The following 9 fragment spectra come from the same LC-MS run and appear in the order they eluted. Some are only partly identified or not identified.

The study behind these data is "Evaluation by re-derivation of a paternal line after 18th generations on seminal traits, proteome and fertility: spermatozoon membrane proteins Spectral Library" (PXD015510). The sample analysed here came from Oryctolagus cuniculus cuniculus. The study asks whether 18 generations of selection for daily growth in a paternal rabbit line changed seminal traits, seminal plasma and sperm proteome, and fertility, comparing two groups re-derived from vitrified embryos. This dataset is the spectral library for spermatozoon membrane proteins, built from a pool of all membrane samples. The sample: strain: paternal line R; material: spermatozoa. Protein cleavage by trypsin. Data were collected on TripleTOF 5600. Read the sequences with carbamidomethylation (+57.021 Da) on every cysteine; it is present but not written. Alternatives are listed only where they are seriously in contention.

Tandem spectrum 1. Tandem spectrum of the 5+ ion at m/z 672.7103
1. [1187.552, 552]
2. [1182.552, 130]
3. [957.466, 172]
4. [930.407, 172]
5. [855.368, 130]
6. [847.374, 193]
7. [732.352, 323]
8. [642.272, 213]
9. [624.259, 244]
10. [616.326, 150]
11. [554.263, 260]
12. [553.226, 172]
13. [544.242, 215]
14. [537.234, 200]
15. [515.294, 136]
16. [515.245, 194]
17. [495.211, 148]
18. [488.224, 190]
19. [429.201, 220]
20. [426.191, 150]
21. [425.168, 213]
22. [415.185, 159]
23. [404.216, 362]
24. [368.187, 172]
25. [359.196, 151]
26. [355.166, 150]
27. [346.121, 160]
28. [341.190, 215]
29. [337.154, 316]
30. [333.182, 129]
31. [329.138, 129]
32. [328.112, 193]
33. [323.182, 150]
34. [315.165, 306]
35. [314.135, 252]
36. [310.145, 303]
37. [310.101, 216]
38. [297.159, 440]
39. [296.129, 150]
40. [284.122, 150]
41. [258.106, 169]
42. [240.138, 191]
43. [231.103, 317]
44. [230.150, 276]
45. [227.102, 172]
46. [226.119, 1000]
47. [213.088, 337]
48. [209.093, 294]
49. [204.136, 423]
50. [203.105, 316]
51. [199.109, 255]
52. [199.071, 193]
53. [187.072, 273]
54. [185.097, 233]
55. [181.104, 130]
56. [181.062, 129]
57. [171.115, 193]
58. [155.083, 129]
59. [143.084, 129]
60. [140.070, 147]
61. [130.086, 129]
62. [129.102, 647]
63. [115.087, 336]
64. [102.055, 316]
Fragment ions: 204.14 [y2+ +GK]; 333.18 [y3+ +E]; 404.22 [y4+ +A]; 732.35 [y7+ +AQE]; 847.37 [y8+ +D]; 1187.55 [y11+ +PDK]; 1182.55 [y21++]; 346.12 [b3+ +ESE]; 642.27 [b6+ +PQA]; 129.10 [y1-H2O+]; 130.09 [y1-NH3+]; 315.17 [y3-H2O+]; 515.25 [y5-H2O+]; 415.19 [y8-H2O++]; 957.47 [y9-H2O+]; 537.23 [y10-NH3++]; 199.07 [b2-H2O+]; 328.11 [b3-H2O+]; 425.17 [b4-H2O+]; 553.23 [b5-H2O+]; 624.26 [b6-H2O+]; 102.06 [a1+]; 258.11 [internal AGE]; 284.12 [internal GEP]; 314.14 [internal SEP]
Ranking: {"ESEPQAAGEPTETTETKEEKPDKDAQEAEGK": 0.90}
Formula: C137H219N37O61 | Calculated mass: 3358.5172 Da | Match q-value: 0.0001 | Precursor neutral mass: 3358.515 Da

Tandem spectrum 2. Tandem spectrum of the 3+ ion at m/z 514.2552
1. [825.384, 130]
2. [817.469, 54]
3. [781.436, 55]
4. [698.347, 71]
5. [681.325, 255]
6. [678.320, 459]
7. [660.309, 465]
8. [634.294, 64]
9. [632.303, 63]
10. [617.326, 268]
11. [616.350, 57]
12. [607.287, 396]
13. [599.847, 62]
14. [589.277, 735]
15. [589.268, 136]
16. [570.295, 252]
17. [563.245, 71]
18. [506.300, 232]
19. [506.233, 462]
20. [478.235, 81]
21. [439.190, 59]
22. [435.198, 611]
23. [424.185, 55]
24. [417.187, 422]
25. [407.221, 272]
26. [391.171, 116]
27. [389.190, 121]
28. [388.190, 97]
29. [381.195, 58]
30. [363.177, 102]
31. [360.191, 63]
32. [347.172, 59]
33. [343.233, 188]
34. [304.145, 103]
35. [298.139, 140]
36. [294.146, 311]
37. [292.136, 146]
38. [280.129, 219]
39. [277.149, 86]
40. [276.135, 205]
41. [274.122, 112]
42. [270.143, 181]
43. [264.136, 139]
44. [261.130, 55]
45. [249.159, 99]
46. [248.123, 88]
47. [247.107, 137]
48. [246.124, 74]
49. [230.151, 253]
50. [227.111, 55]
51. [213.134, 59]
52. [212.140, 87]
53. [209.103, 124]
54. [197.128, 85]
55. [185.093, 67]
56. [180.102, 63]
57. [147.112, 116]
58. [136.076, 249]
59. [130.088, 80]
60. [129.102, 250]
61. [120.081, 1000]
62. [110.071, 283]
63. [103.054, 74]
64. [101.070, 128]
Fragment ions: 147.11 [y1+ +K]; 294.15 [y2+ +M(+15.99)]; 570.30 [y4+ +YL]; 698.35 [y5+ +Q]; 227.11 [b4++]; 129.10 [y1-H2O+]; 130.09 [y1-NH3+]; 230.15 [y2-CH4SO+]; 276.14 [y2-H2O+]; 343.23 [y3-CH4SO+]; 681.33 [y5-NH3+]; 298.14 [b3-H2O+]; 435.20 [b4-H2O+]; 506.23 [b5-H2O+]; 607.29 [b6-H2O+]; 304.15 [b6-H2O++]; 678.32 [b7-H2O+]; 825.38 [b8-H2O+]; 209.10 [internal HA]; 347.17 [internal AFQ]; 424.19 [internal YLM(+15.99)]; 101.07 [immonium Q]; 110.07 [immonium H]; 120.08 [immonium F]; 136.08 [immonium Y]
Ranking: {"(+42.01)-ATTHATAFQYLM(+15.99)K": 0.90}
Formula: C69H105N17O21S | Calculated mass: 1539.7392 Da | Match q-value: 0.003 | Precursor neutral mass: 1539.744 Da

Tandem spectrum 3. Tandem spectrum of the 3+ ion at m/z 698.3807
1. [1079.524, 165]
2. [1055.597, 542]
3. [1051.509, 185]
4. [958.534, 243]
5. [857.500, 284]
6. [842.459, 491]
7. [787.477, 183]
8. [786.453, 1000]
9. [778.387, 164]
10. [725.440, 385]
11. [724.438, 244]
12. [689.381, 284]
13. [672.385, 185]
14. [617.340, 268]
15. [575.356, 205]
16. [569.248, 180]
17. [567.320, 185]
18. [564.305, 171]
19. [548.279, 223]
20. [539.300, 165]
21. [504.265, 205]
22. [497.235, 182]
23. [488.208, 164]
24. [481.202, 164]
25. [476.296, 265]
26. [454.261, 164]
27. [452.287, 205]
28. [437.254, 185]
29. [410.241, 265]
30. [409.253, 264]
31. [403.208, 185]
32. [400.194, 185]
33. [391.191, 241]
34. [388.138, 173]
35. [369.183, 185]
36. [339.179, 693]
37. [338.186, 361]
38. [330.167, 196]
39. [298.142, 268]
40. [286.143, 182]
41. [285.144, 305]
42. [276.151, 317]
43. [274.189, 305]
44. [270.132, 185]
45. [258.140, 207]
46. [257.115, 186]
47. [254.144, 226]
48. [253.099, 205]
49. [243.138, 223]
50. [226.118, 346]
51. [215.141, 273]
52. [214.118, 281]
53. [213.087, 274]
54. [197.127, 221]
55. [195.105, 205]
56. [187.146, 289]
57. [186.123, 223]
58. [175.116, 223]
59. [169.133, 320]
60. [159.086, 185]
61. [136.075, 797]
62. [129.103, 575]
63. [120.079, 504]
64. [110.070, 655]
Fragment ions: 175.12 [y1+ +R]; 476.30 [y4+ +TVT]; 575.36 [y5+ +V]; 689.38 [y6+ +N]; 786.45 [y7+ +P]; 857.50 [y8+ +A]; 958.53 [y9+ +T]; 1055.60 [y10+ +P]; 215.14 [b2+ +TL]; 672.39 [y6-NH3+]; 197.13 [b2-H2O+]; 187.15 [a2+]
Ranking: {"TLLGDGPVVADPTAPNVTVTR": 0.90}
Formula: C91H153N25O31 | Calculated mass: 2092.1164 Da | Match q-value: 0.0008 | Precursor neutral mass: 2092.120 Da

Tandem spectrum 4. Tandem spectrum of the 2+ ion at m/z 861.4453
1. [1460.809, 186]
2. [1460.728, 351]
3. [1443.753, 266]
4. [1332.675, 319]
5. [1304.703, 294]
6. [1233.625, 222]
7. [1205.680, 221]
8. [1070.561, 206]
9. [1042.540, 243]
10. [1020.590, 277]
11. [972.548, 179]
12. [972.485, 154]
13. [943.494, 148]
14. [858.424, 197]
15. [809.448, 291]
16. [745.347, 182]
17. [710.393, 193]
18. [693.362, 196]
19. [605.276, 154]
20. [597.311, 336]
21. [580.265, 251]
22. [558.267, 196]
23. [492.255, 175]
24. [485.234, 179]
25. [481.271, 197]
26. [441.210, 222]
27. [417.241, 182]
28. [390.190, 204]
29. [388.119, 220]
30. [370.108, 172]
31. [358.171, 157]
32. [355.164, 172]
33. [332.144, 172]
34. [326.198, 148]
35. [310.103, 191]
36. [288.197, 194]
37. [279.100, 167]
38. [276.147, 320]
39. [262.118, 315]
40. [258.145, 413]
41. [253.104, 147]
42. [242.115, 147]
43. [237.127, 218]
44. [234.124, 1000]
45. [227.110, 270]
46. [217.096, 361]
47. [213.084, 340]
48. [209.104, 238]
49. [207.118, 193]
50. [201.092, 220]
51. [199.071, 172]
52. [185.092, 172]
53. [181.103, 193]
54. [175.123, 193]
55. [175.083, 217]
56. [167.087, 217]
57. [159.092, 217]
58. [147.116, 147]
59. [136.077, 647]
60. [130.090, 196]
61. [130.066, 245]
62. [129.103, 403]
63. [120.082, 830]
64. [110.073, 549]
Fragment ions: 1020.59 [y8+]; 262.12 [b2+ +NF]; 858.42 [b7+]; 1070.56 [b9+ +IV]; 1233.63 [b10+ +Y]; 1332.68 [b11+ +V]; 129.10 [y1-H2O+]; 258.15 [y2-H2O+]; 1443.75 [y12-NH3+]; 234.12 [a2+]; 1304.70 [a11+]; 120.08 [immonium F]; 136.08 [immonium Y]
Ranking: {"NFPDLDRIVYVNEK": 0.90}
Formula: C78H120N20O24 | Calculated mass: 1720.8784 Da | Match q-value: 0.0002 | Precursor neutral mass: 1720.876 Da

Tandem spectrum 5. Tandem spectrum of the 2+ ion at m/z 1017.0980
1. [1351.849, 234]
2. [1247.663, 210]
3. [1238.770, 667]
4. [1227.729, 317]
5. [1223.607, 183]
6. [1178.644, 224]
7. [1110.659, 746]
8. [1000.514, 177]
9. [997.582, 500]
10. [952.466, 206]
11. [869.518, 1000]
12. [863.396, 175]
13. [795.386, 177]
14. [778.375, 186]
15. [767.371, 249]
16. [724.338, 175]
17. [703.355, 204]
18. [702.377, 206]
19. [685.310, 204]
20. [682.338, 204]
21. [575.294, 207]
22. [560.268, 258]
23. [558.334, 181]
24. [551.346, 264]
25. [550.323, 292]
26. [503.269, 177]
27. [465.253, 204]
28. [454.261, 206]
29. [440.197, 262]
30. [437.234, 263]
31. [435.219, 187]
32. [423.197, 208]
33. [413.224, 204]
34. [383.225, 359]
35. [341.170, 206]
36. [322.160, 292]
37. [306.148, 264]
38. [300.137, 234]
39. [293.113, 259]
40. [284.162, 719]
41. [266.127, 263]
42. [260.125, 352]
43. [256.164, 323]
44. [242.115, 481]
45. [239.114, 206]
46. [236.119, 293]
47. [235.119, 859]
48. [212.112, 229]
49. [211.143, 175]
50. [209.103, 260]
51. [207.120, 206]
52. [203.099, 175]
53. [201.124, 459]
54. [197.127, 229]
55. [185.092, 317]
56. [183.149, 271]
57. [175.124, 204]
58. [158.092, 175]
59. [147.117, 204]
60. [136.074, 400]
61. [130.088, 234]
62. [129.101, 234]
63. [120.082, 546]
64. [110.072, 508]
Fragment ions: 869.52 [y8+]; 997.58 [y9+ +Q]; 1110.66 [y10+ +L]; 1238.77 [y11+ +K]; 1351.85 [y12+ +L]; 284.16 [b3+ +(+42.01)-AGL]; 383.23 [b4+ +V]; 454.26 [b5+ +A]; 158.09 [y1-NH3+]; 256.16 [a3+]
Ranking: {"(+42.01)-AGLVANNLKLQPGQSLLVR": 0.90}
Formula: C90H157N27O26 | Calculated mass: 2032.1793 Da | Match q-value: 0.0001 | Precursor neutral mass: 2032.181 Da

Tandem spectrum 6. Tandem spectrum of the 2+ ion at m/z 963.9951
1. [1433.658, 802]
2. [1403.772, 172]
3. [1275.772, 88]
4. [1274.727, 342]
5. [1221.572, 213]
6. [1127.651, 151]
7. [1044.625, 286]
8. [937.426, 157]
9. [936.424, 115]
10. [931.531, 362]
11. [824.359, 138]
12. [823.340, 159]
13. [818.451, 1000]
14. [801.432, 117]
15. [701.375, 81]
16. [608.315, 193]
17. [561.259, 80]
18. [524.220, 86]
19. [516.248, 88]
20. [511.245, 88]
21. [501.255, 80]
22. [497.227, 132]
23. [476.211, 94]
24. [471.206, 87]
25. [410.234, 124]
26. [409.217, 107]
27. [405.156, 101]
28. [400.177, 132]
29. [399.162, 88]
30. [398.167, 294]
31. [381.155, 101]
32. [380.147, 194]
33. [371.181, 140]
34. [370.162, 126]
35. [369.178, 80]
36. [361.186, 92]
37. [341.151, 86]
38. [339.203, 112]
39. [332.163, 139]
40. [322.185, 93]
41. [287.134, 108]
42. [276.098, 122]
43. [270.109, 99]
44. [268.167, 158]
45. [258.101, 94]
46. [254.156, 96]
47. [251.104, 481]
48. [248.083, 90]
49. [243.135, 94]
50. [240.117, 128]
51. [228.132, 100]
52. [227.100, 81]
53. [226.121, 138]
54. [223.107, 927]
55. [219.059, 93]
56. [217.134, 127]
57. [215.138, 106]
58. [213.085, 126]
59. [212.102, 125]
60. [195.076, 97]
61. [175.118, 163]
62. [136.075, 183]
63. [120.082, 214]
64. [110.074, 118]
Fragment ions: 175.12 [y1+ +R]; 322.19 [y2+ +F]; 409.22 [y3+ +S]; 608.32 [y6+ +GAA]; 818.45 [y8+ +PI]; 931.53 [y9+ +L]; 1044.63 [y10+ +I]; 332.16 [b3+ +LAM(+15.99)]; 801.43 [y8-NH3+]; 1127.65 [y11-CH4SO+]; 1274.73 [y12-CH4SO+]; 1403.77 [y13-CH4SO+]; 268.17 [b3-CH4SO+]; 287.13 [internal GAAS]; 339.20 [internal PIGA]; 120.08 [immonium F]
Ranking: {"LAM(+15.99)QEFM(+15.99)ILPIGAASFR": 0.99}
Formula: C87H139N21O24S2 | Calculated mass: 1925.9743 Da | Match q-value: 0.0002 | Precursor neutral mass: 1925.976 Da

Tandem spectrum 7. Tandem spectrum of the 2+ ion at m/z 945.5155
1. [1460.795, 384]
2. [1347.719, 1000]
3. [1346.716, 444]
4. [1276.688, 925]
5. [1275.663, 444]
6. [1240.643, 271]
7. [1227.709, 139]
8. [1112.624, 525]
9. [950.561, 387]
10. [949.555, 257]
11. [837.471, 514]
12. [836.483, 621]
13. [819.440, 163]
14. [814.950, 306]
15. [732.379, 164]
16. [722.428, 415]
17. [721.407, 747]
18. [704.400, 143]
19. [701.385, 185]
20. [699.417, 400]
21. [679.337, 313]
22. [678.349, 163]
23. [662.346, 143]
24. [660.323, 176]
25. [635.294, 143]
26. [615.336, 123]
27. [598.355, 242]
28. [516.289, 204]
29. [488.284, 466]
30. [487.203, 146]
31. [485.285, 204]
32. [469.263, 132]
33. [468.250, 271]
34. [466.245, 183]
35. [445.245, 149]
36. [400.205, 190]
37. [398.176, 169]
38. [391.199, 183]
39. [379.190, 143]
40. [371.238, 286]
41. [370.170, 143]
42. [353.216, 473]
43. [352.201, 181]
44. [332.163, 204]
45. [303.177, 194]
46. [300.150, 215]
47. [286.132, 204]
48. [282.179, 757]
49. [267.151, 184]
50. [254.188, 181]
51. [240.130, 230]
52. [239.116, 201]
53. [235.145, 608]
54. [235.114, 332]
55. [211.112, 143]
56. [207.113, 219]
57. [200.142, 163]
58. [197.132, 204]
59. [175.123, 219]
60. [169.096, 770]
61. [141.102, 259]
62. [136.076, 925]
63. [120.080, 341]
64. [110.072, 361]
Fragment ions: 371.24 [y3+ +PVR]; 485.29 [y4+ +N]; 699.42 [y6+ +TL]; 836.48 [y7+ +H]; 949.56 [y8+ +I]; 1112.62 [y9+ +Y]; 1275.66 [y10+ +Y]; 1346.72 [y11+ +A]; 468.25 [y4-NH3+]; 819.44 [y7-NH3+]; 721.41 [y12-H2O++]; 235.15 [a2+]; 282.18 [internal PAI]; 353.22 [internal PAIA]; 110.07 [immonium H]; 136.08 [immonium Y]
Ranking: {"YVPAIAYYIHTLNPVR": 0.99}
Formula: C91H136N22O22 | Calculated mass: 1889.0200 Da | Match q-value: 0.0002 | Precursor neutral mass: 1889.016 Da

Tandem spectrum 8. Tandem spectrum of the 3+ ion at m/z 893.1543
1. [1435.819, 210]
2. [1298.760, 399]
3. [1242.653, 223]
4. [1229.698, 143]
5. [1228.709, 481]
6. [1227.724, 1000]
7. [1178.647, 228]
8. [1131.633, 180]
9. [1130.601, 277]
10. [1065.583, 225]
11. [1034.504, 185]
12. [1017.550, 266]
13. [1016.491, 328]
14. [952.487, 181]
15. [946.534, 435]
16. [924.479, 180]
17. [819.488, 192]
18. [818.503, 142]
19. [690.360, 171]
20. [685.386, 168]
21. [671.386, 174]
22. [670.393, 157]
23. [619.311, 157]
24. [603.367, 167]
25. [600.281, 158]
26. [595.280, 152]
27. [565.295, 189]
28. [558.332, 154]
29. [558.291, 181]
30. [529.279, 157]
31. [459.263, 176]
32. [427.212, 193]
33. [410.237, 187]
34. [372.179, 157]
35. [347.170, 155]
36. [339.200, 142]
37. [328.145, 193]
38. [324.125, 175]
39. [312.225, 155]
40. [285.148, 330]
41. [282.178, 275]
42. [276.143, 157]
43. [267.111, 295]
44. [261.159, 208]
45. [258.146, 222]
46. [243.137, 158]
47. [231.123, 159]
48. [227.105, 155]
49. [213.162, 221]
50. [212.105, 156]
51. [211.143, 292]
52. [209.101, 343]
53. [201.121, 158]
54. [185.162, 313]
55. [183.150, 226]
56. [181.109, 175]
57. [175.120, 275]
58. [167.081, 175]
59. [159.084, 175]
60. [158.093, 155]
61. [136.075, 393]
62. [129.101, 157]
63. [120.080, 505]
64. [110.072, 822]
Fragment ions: 175.12 [y1+ +R]; 558.33 [y5+]; 818.50 [y7+ +FL]; 946.53 [y8+ +Q]; 1227.72 [y11+ +PLA]; 1298.76 [y12+ +A]; 1435.82 [y13+ +H]; 213.16 [b2+ +IV]; 312.23 [b3+ +V]; 459.26 [b4+ +M(+15.99)]; 427.21 [b8++]; 1016.49 [b9+ +Y]; 565.30 [b10++ +L]; 1242.65 [b11+ +I]; 690.36 [b12++ +H]; 158.09 [y1-NH3+]; 1065.58 [y19-H2O++]; 952.49 [b9-CH4SO+]; 185.16 [a2+]; 183.15 [internal PL-CO]; 211.14 [internal PL]; 261.16 [internal FL]; 267.11 [internal HE]; 347.17 [internal AQF]; 410.24 [internal PLAQ]; 670.39 [internal PLAQFL]; 110.07 [immonium H]; 120.08 [immonium F]; 136.08 [immonium Y]
Ranking: {"IVVM(+15.99)AHEGYLIHAPLAQFLVNAVR": 0.99}
Formula: C124H197N33O31S | Calculated mass: 2676.4574 Da | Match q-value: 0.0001 | Precursor neutral mass: 2676.441 Da

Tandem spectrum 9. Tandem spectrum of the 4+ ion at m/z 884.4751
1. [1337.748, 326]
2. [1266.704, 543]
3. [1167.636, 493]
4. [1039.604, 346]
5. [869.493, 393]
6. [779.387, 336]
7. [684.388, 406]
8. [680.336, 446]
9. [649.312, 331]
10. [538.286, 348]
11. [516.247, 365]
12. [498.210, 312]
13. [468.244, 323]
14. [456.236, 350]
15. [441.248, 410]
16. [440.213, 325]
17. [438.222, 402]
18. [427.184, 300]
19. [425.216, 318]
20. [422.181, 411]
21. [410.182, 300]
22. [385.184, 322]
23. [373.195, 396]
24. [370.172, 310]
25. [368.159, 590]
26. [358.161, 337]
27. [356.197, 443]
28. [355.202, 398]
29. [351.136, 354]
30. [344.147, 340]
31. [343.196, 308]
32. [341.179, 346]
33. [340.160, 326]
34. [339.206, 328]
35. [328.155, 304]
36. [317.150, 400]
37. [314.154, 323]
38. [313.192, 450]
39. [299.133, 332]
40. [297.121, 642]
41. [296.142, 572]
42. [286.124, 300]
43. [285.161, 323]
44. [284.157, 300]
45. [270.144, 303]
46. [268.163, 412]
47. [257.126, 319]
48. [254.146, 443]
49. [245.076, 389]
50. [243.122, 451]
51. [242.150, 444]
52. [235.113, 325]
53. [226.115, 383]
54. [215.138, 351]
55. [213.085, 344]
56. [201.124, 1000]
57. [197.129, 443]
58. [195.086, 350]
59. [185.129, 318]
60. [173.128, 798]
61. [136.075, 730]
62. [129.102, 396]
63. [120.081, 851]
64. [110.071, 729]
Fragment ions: 869.49 [y8+]; 1039.60 [y10+ +AV]; 1167.64 [y11+ +Q]; 1266.70 [y12+ +V]; 1337.75 [y13+ +A]; 201.12 [b2+ +SL]; 129.10 [y1-H2O+]; 427.18 [b4-H2O+]; 498.21 [b5-H2O+]; 173.13 [a2+]; 110.07 [immonium H]
Ranking: {"SLEDALSQTASITLQAIAAQNAAVQAVNAHSSILK": 0.60}
Precursor neutral mass: 3533.871 Da